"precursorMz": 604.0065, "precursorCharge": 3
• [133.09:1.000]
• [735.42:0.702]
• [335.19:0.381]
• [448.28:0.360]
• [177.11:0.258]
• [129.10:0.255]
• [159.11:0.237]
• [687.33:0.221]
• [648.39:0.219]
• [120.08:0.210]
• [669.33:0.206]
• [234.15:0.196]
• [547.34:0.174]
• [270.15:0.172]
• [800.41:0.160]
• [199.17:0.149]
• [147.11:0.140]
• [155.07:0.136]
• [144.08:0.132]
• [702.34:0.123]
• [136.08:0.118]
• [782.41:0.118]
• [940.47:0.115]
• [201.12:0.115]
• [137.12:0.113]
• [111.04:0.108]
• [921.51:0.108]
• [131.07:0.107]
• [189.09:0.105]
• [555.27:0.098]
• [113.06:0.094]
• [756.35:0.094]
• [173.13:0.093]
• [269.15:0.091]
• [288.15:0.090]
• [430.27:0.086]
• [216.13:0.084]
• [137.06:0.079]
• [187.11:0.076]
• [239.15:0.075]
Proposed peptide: [Carbamyl]-ASLDKFLASVSTVLTSK
Conf.: almost certain, 99%
Backbone bonds with an ion: 7 of 16; Taxon: Homo sapiens; Neutral mass: 1808.998 Da; Order not fixed by the main ion series: A1-V10
Peaks accounted for:
120.08 imm. F
129.10 y1-18
147.11 y1
216.13 y2-18
234.15 y2
270.15 int VST-18
288.15 int VST
335.19 y3
430.27 y4-18
448.28 y4
547.34 y5
648.39 y6
735.42 y7

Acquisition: Source species: Homo sapiens. Sample details: material: breast tumour tissue (FFPE) spiked with super-SILAC mix. The method of fragmentation was HCD.